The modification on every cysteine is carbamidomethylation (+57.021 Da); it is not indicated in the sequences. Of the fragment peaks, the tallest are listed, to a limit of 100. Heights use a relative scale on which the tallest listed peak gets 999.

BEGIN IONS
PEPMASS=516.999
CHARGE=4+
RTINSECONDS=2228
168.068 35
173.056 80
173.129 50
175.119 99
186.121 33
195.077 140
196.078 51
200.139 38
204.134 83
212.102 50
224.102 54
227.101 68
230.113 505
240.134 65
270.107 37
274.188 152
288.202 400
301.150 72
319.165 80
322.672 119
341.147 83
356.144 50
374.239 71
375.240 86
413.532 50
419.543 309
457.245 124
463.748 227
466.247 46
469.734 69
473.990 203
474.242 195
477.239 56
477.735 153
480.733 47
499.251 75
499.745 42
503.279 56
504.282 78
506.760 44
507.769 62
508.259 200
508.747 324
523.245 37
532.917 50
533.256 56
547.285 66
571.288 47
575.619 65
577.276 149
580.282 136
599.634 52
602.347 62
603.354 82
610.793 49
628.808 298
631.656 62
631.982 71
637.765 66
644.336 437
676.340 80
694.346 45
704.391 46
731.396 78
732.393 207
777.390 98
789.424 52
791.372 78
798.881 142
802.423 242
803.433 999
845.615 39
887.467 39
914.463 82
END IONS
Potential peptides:
1) DGPAKPQDPEEEKPGSDLR: very high
Monoisotopic mass: 2063.9760 Da
Observed mass: 2063.967 Da
Fragment assignments: 173.06 b2; 175.12 y1; 270.11 b3; 288.20 y2; 322.67 y6^2; 341.15 b4; 356.14 internal PEE; 419.54 y11^3; 473.99 y17^4; 474.24 y17^4 isotope; 506.76 y9-H2O^2; 532.92 y14^3; 533.26 y14^3 isotope; 547.29 y5; 571.29 y10-H2O^2; 575.62 y15^3; 580.28 y10^2; 628.81 y11^2; 631.66 y17^3; 644.34 y6; 676.34 b7-H2O; 694.35 b7; 791.37 b8-H2O; 798.88 y14^2
Likely interfering peptide: TQAEVEGLGK, 2+, precursor 516.27. Ions: 204.13 y2; 230.11 b2; 301.15 b3; 374.24 y4; 503.28 y5; 602.35 y6; 731.40 y7

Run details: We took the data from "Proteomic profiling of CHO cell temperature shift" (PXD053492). The sample was obtained from Cricetulus griseus. The sample: strain: CHO-K1 (monoclonal antibody producing); material: cells; medium: SFM-II; treatment: 37 °C (no shift). Digestion: trypsin. Fragmentation: HCD; instrument: Orbitrap Eclipse.